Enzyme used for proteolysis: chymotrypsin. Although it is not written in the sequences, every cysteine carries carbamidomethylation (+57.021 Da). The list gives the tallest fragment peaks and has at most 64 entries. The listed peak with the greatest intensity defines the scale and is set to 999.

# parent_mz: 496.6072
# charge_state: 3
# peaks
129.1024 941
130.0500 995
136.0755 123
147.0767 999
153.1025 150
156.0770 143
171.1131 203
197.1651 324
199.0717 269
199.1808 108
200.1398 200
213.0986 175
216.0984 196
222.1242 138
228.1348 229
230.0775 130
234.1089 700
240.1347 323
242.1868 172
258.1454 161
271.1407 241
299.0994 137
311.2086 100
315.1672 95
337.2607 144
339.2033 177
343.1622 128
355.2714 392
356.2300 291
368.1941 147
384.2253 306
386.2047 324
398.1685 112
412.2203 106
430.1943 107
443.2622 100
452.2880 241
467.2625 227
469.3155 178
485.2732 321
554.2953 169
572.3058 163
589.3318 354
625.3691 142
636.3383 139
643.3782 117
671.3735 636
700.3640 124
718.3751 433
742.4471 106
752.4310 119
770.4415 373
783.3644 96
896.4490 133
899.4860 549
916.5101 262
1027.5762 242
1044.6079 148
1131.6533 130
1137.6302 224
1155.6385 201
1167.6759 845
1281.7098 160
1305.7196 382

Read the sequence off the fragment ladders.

Precursor neutral mass is 1486.800 Da (m/z 496.6072, charge state 3+).

y-ion ladder, read starting at the C-terminus, from H2O plus a proton (19.018):
y1 147.0767: +128.0589 = Q
y2 234.1089: +87.0322 = S
y(n) 589.3318: +355.2229 = an unassigned stretch
y(n) 718.3751: +129.0433 = E
Subtract the last y ion from the whole peptide (MH+): 769.43 = an unassigned stretch

Series: b; read from: N-terminus; start: a proton (1.007):
b2 242.1868: +241.1795 = a gap, perhaps K + L/I
b3 355.2714: +113.0846 = L/I
b4 469.3155: +114.0441 = N
b6 671.3735: +202.0580 = a gap, perhaps A + M, or D + S
b7 770.4415: +99.0680 = V
b8 899.4860: +129.0445 = E
b9 1027.5762: +128.0902 = K
b10 1155.6385: +128.0623 = Q
Delta (MH+ - H2O - last b): 314.16 = a gap, perhaps K + W

Across the two ladders, b 1155.6385 to the complement of y 234.1089: 99.07 = V

From these steps alone: [241.1795 Da]LN[202.0580 Da]VEKQVSQ. L = Leu or Ile.

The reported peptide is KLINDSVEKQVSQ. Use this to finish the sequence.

241.1795 Da is KL, whose residues add up to 241.179.
202.0580 Da is DS, whose residues add up to 202.059.
The peptide's calculated mass is 1486.799 Da.

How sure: 99%
Ions assigned: y1 (147.0767) | y1-NH3 (130.0500) | y2 (234.1089) | b6 (671.3735) | b8 (899.4860) | y6 (718.3751) | b3 (355.2714) | b7 (770.4415) | y5 (589.3318) | int. EKQ (386.2047) | int. EK-H2O (240.1347) | int. VEKQ (485.2732) | int. KQV (356.2300) | b9 (1027.5762) | b4-NH3 (452.2880) | int. IN (228.1348) | b10-H2O (1137.6302) | b10 (1155.6385) | int. IN-CO (200.1398) | y2-H2O (216.0984) | b4 (469.3155) | b2 (242.1868) | y5-NH3 (572.3058) | int. EK (258.1454) | int. EKQ-H2O (368.1941) | b3-H2O (337.2607) | int. ND (230.0775) | int. IND (343.1622) | y6-H2O (700.3640) | b7-H2O (752.4310) | a6 (643.3782) | int. INDS (430.1943) | a7 (742.4471) | int. KQVS (443.2622) | y3-H2O (315.1672)